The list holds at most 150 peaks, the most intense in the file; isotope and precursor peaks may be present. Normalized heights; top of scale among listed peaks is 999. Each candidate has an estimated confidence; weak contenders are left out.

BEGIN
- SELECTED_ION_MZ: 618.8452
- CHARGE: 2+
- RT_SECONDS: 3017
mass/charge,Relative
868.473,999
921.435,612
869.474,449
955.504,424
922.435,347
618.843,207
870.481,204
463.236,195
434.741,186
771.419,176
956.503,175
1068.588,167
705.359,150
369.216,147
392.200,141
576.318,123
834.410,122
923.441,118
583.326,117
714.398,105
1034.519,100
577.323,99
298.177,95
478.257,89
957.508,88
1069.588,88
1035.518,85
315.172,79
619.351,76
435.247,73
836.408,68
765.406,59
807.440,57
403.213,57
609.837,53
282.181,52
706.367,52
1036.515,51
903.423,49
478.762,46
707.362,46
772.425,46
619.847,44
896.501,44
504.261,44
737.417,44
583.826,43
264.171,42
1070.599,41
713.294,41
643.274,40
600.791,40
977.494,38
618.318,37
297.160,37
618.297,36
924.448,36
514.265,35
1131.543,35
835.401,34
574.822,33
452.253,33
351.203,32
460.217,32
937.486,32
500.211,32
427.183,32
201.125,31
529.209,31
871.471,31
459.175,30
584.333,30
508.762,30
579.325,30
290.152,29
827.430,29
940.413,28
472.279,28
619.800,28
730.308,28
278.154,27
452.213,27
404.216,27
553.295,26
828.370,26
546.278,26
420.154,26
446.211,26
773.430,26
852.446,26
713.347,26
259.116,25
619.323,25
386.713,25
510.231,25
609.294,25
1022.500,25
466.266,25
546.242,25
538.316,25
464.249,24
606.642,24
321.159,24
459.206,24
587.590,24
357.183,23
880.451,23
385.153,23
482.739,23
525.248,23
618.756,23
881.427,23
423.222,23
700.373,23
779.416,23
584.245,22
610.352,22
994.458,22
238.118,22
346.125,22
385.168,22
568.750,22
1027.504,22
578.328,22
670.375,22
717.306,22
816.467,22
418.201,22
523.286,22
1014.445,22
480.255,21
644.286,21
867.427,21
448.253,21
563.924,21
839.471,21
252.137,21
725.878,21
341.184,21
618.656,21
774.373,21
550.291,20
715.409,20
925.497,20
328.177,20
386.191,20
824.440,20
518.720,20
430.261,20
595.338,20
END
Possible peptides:
* APISPGPLTPMR, very strong
Molecular formula: C55H93N15O15S; Monoisotopic mass: 1235.6696 Da; Precursor error: +5.0 ppm; Explained intensity: 47%; Bond coverage: 8 of 11; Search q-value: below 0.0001; Measured neutral mass: 1235.676 Da; Cleavage: one end was not made by the enzyme
Peak identities:
y3 403.213
y4 504.261
y6 714.398
y7 771.419
y8 868.473
y8++ 434.741
y9 955.504
y9++ 478.257
y10 1068.588
y11++ 583.326
b3 282.181
b4 369.216
b5 466.266
b6 523.286
y9-H2O 937.486
b3-H2O 264.171
b4-H2O 351.203
b5-H2O 448.253
b9-H2O 816.467
p-H2O++ 609.837
p++ 618.843
internal IS 201.125
internal PGP 252.137
internal PIS 298.177
internal PISPG 452.253
y3 isotope 404.216
y8++ isotope 435.247
y9++ isotope 478.762
y11++ isotope 583.826
y7 isotope 772.425
y7 2nd isotope 773.430
y8 isotope 869.474
y8 2nd isotope 870.481
y9 isotope 956.503
y9 2nd isotope 957.508
y10 isotope 1069.588
y10 2nd isotope 1070.599

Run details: The specimen is from Homo sapiens. The digesting enzyme was trypsin. What were the spectra measured on? timsTOF Pro.